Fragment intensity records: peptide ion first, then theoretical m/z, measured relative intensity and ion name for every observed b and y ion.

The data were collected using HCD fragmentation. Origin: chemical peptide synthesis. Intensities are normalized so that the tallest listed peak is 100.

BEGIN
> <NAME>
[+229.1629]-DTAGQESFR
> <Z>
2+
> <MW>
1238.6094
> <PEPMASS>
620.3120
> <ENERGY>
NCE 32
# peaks
[345.197, 100.0] b1
[175.119, 98.0] y1
[409.219, 91.0] y3
[895.427, 82.0] y8
[831.405, 78.0] b6
[702.362, 65.0] b5
[517.282, 55.0] b3
[918.437, 49.0] b7
[574.303, 36.0] b4
[446.245, 33.0] b2
[794.379, 27.0] y7
[1065.505, 26.0] b8
[723.342, 22.0] y6
[322.187, 15.0] y2
[538.262, 7.0] y4
[666.321, 5.0] y5
END

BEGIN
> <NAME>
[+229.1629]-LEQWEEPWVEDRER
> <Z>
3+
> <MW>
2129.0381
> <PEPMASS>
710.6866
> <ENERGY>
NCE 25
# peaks
[543.770, 100.0] y8++
[230.635, 81.8] y3++
[175.119, 31.8] y1
[600.355, 31.8] b3
[288.148, 22.7] y4++
[608.291, 22.7] y9++
[472.297, 13.6] b2
[343.254, 9.1] b1
[460.263, 9.1] y3
[304.162, 4.5] y2
[402.204, 4.5] y6++
[704.332, 4.5] y5
END

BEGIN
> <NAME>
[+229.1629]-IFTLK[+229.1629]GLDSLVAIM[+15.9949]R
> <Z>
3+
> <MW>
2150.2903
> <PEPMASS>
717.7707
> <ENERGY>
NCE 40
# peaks
[717.442, 100.0] b9++
[673.926, 78.0] b8++
[773.984, 67.0] b10++
[343.254, 53.0] b1
[823.518, 49.0] b11++
[175.119, 43.0] y1
[859.037, 37.0] b12++
[531.360, 25.0] b5++
[591.370, 24.0] b3
[490.323, 21.0] b2
[559.871, 17.0] b6++
[704.454, 14.0] b4
[616.413, 12.0] b7++
[805.460, 4.0] y7
[905.029, 3.0] y14++
[915.579, 3.0] b13++
[780.971, 2.0] y12++
[989.097, 2.0] b14++
[1090.593, 2.0] y10
[1346.845, 2.0] b8
[1560.934, 2.0] y12
[322.154, 1.0] y2
END

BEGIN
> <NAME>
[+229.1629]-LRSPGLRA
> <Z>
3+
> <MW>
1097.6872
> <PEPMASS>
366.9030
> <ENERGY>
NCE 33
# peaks
[513.314, 100.0] y5
[250.181, 91.0] b2++
[416.262, 86.0] y4
[257.161, 44.0] y5++
[370.734, 44.0] b5++
[427.276, 30.0] b6++
[600.346, 23.0] y6
[293.697, 21.0] b3++
[359.240, 16.0] y3
[378.727, 6.0] y7++
[246.156, 5.0] y2
[342.224, 4.0] b4++
END

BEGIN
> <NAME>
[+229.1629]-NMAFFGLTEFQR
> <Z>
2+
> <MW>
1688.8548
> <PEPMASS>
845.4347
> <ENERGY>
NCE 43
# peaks
[344.213, 100.0] b1
[546.291, 83.0] b3
[175.119, 72.0] y1
[693.359, 65.0] b4
[475.254, 57.0] b2
[897.449, 55.0] b6
[450.246, 32.0] y3
[840.428, 17.0] b5
[850.442, 14.0] y7
[997.510, 14.0] y8
[1144.579, 11.0] y9
[1215.616, 11.0] y10
[303.178, 10.0] y2
[1010.533, 9.0] b7
[579.289, 8.0] y4
[680.336, 7.0] y5
END

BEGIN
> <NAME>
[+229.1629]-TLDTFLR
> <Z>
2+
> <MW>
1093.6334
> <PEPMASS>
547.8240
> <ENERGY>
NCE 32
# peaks
[559.329, 100.0] b3
[536.319, 96.0] y4
[175.119, 60.0] y1
[807.445, 58.0] b5
[660.377, 32.0] b4
[920.529, 26.0] b6
[764.430, 12.0] y6
[331.218, 11.0] b1
[444.302, 7.0] b2
[651.346, 6.0] y5
[288.203, 4.0] y2
[435.271, 2.0] y3
END

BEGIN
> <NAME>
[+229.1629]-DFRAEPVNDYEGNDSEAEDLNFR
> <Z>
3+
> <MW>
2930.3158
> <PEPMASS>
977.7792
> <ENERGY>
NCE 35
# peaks
[637.322, 100.0] b9++
[549.314, 42.0] y4
[1080.496, 36.0] y9
[783.375, 27.0] b11++
[926.421, 26.0] b14++
[1366.587, 23.0] y12
[864.421, 22.0] y7
[424.727, 21.0] b5++
[345.197, 19.0] b1
[718.854, 15.0] b10++
[664.341, 14.0] y5
[1192.012, 13.0] b19++
[1195.523, 12.0] y10
[175.119, 11.0] y1
[579.809, 11.0] b8++
[848.446, 11.0] b5
[1273.637, 11.0] b9
[1294.070, 10.0] y22++
[793.384, 9.0] y6
[811.886, 9.0] b12++
[868.908, 9.0] b13++
[993.464, 9.0] y8
[1034.458, 9.0] b16++
[1658.693, 9.0] y14
[1495.630, 8.0] y13
[324.687, 6.0] b3++
[473.253, 6.0] b6++
[522.787, 6.0] b7++
[1309.566, 6.0] y11
[322.187, 5.0] y2
[436.230, 5.0] y3
[969.937, 5.0] b15++
[1044.568, 4.0] b7
[1069.977, 4.0] b17++
[1134.498, 3.0] b18++
[1158.610, 3.0] b8
[360.206, 2.0] b4++
[492.266, 2.0] b2
[648.367, 2.0] b3
[945.499, 2.0] b6
[1379.109, 2.0] b22++
[1436.701, 2.0] b10
[1565.743, 2.0] b11
[1305.575, 1.0] b21++
[1622.765, 1.0] b12
END

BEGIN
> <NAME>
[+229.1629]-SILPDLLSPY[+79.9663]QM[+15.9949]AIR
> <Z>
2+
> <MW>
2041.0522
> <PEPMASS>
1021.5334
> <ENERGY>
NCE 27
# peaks
[543.370, 100.0] b3
[755.450, 38.0] b5
[1499.696, 35.0] y12
[430.286, 30.0] b2
[1061.449, 22.0] y8
[974.417, 18.0] y7
[1068.650, 18.0] b8
[1287.617, 18.0] y10
[175.119, 16.0] y1
[317.202, 12.0] b1
[868.534, 12.0] b6
[1612.781, 7.0] y13
[1174.533, 5.0] y9
[359.240, 4.0] y3
[806.894, 3.0] y13++
[1725.865, 3.0] y14
[288.203, 2.0] y2
[750.352, 2.0] y12++
[1867.948, 2.0] b14
END

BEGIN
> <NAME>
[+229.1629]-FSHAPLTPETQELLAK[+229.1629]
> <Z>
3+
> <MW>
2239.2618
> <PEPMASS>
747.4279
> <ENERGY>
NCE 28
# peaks
[447.313, 100.0] y2
[784.401, 85.0] b12++
[560.397, 78.0] y3
[672.367, 58.0] b4
[840.943, 46.0] b13++
[376.276, 44.0] y1
[673.481, 43.0] y4
[629.366, 38.0] y9++
[983.551, 35.0] b7
[802.524, 25.0] y5
[492.279, 24.0] b7++
[441.755, 22.0] b6++
[1257.725, 22.0] y9
[719.880, 19.0] b11++
[605.327, 18.0] b9++
[601.330, 15.0] b3
[897.485, 14.0] b14++
[336.687, 13.0] b4++
[655.851, 11.0] b10++
[882.503, 11.0] b6
[930.582, 10.0] y6
[1031.630, 9.0] y7
[385.213, 8.0] b5++
[679.890, 6.0] y10++
[301.168, 5.0] b3++
[933.004, 4.0] b15++
[1209.646, 4.0] b9
[1160.672, 3.0] y8
[464.271, 2.0] b2
[540.806, 2.0] b8++
[820.477, 2.0] y13++
[1310.694, 2.0] b10
[1358.773, 2.0] y10
[465.795, 1.0] y6++
[516.319, 1.0] y7++
END

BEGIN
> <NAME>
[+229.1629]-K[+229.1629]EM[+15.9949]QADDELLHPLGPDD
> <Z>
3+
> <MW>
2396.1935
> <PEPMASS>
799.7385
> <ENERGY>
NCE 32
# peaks
[767.895, 100.0] b9++
[613.283, 94.0] y6
[824.437, 75.0] b10++
[711.353, 72.0] b8++
[403.146, 54.0] y4
[346.124, 30.0] y3
[646.831, 26.0] b7++
[892.966, 19.0] b11++
[589.318, 15.0] b6++
[516.230, 11.0] y5
[358.739, 7.0] b2++
[531.805, 5.0] b5++
[496.286, 4.0] b4++
[587.428, 4.0] b1
[1647.866, 4.0] b10
[294.218, 3.0] b1++
[1105.552, 3.0] y10
[249.072, 2.0] y2
[432.257, 2.0] b3++
[716.471, 2.0] b2
[976.510, 2.0] y9
[1220.579, 2.0] y11
[1534.782, 2.0] b9
[134.045, 1.0] y1
[1292.656, 1.0] b7
END

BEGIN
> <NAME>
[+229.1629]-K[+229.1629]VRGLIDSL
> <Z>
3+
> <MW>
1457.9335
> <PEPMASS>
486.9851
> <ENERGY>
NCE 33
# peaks
[620.911, 100.0] b7++
[664.427, 45.2] b8++
[132.102, 28.6] y1
[219.134, 23.8] y2
[563.397, 19.1] b6++
[506.855, 9.5] b5++
[421.802, 2.4] b3++
END

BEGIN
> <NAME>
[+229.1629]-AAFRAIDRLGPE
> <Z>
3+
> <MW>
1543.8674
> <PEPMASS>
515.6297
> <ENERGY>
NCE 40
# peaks
[372.244, 100.0] b2
[245.113, 80.0] y2
[487.785, 71.0] b7++
[870.468, 43.0] y8
[571.320, 42.0] y5
[686.347, 41.0] y6
[301.207, 39.0] b1
[338.211, 29.0] b4++
[519.313, 29.0] b3
[799.431, 23.0] y7
[302.135, 22.0] y3
[430.271, 17.0] b6++
[622.377, 14.0] b9++
[622.841, 8.0] y11++
[513.788, 4.0] y9++
[148.060, 3.0] y1
[373.729, 3.0] b5++
END